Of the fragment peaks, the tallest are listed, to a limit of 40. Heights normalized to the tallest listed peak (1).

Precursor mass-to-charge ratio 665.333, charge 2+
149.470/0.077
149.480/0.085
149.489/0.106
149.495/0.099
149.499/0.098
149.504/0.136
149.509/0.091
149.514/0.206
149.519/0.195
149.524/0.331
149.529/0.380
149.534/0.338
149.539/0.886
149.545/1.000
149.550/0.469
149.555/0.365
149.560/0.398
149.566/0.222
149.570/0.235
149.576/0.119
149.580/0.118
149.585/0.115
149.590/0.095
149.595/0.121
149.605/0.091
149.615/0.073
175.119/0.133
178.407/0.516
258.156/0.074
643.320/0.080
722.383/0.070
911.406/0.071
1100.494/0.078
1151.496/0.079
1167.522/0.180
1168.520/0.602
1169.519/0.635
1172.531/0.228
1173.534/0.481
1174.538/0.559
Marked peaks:
y1	175.12
y8	911.41
b4	722.38
y2-H2O	258.16
Top hit: (tmtpro)-NATMC(cam)ATTR (leaning)
Precursor neutral mass: 1328.651 Da

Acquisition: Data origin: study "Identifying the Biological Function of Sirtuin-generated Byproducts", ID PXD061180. Sample origin: Homo sapiens. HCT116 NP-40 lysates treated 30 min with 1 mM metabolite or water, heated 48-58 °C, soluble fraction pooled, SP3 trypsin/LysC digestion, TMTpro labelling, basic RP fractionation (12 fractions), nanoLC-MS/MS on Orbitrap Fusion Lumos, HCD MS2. Sample details: strain: HCT116; material: cell lysate; extract: soluble fraction after 48-58 °C heat gradient; multiplexed treatments: water control, O-acetyl-ADP-ribose, ADP-ribose, nicotinamide, NAD, AMP (1 mM each). Protease used: trypsin. Fragment spectra were generated by HCD and measured on Orbitrap Fusion Lumos.